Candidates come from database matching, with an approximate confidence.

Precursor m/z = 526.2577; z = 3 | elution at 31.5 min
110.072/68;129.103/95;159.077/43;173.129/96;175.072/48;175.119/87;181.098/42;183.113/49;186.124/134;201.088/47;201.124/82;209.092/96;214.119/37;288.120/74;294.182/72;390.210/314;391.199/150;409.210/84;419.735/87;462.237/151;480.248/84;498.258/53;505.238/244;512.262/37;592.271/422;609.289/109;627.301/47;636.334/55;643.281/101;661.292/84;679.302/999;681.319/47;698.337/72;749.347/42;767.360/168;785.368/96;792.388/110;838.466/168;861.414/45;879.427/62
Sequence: EPLSAEASLSSDSQR (almost certain, 99%)
Molecular formula: C63H105N19O28
Monoisotopic mass: 1575.7376 Da
Matched intensity: 74%
Source protein: RUN domain-containing protein 3A (RUNDC3A, Q59EK9)
Position in protein: 371-385
Measured neutral mass: 1575.751 Da
Order not fixed by the main ion series: E1-A5, S13-Q14
Peaks accounted for:
110.072/68 <unassigned>;129.103/95 <unassigned>;159.077/43 <internal SA>;173.129/96 <internal LS-28>;175.072/48 <internal SS>;175.119/87 <y1>;181.098/42 <unassigned>;183.113/49 <internal LS-18>;186.124/134 <unassigned>;201.088/47 <internal AE>;201.124/82 <internal LS>;209.092/96 <b2-18>;214.119/37 <unassigned>;288.120/74 <internal SAE>;294.182/72 <unassigned>;390.210/314 <y3>;391.199/150 <unassigned>;409.210/84 <b4-18>;419.735/87 <unassigned>;462.237/151 <unassigned>;480.248/84 <b5-18>;498.258/53 <b5>;505.238/244 <y4>;512.262/37 <unassigned>;592.271/422 <y5>;609.289/109 <b6-18>;627.301/47 <b6>;636.334/55 <unassigned>;643.281/101 <unassigned>;661.292/84 <y6-18>;679.302/999 <y6>;681.319/47 <unassigned>;698.337/72 <b7>;749.347/42 <unassigned>;767.360/168 <b8-18>;785.368/96 <b8>;792.388/110 <y7>;838.466/168 <unassigned>;861.414/45 <y8-18>;879.427/62 <y8>

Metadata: Taxon: Homo sapiens. Fragmentation = HCD.